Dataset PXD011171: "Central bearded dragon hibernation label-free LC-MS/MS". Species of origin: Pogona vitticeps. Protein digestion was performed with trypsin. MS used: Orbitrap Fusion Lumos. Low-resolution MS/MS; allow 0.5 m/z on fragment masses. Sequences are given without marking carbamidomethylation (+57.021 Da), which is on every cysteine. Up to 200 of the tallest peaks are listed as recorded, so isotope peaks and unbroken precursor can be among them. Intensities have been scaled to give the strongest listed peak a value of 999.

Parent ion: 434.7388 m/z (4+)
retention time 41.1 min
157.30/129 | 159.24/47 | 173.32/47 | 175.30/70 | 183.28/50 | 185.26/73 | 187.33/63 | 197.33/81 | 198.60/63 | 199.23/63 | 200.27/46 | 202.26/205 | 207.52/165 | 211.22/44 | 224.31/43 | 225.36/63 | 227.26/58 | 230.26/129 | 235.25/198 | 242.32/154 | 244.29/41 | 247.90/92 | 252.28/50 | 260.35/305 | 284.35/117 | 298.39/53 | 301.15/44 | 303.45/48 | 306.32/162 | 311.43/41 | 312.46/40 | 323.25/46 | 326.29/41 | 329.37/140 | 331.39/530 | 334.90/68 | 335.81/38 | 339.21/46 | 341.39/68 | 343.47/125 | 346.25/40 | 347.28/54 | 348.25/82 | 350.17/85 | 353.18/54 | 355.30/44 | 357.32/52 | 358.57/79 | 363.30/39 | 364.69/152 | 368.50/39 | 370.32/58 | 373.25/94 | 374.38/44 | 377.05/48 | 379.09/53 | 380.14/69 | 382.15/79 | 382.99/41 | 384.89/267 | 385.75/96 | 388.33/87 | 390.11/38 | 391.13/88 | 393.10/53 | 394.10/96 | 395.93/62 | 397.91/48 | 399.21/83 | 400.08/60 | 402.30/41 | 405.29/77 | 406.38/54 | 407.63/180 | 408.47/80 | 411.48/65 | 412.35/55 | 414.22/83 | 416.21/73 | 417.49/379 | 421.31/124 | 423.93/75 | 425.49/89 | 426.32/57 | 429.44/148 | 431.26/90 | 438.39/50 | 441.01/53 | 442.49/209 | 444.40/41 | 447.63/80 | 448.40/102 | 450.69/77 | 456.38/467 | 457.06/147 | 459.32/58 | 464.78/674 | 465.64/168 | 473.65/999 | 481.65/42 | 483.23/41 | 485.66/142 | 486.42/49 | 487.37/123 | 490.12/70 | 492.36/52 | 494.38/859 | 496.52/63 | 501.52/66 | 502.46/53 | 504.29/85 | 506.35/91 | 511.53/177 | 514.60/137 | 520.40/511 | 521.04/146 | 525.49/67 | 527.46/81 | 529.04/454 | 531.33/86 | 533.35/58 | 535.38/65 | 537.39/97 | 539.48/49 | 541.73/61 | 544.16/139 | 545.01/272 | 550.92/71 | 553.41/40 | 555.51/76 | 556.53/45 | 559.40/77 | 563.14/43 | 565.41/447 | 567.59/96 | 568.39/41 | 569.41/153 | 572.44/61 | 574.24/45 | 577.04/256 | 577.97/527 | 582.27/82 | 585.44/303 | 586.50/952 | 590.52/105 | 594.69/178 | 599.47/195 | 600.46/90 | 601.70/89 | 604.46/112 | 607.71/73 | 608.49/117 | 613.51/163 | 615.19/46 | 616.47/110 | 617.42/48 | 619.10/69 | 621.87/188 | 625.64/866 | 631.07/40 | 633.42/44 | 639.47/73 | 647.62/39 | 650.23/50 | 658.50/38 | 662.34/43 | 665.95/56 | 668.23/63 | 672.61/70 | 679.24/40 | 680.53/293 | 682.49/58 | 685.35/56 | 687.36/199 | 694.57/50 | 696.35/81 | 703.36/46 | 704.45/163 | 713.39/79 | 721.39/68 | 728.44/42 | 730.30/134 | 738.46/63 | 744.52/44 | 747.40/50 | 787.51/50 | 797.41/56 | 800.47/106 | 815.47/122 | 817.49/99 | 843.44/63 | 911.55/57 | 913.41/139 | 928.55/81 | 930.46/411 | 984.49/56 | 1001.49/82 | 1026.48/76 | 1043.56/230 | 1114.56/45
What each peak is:
260.35 → y2+ +IK
331.39 → y3+ +A
494.38 → y4+ +Y
247.90 → y4++
565.41 → y5+ +A
680.53 → y6+ +D
604.46 → y10++
704.45 → y12++ +IS
242.32 → b2+ +KL
329.37 → b3+ +S
442.49 → b4+ +I
343.47 → b6++ +SR
464.78 → b8++ +EN
529.04 → b9++ +Q
586.50 → b10++ +D
621.87 → b11++ +A
Putative IDs: {"KLSISRENQDAYAIK": "confident"}
Elemental formula: C75H126N22O25; Mass error: -0.2 ppm; Explained intensity: 23%; Bonds covered: 11 of 14; From protein: acetyl-CoA C-acetyltransferase (ACAT1, A0A6J0UHU2); Location: 192-206; Species: Pogona vitticeps; Order not fixed by the main ion series: K1-L2, E7-N8, I14-K15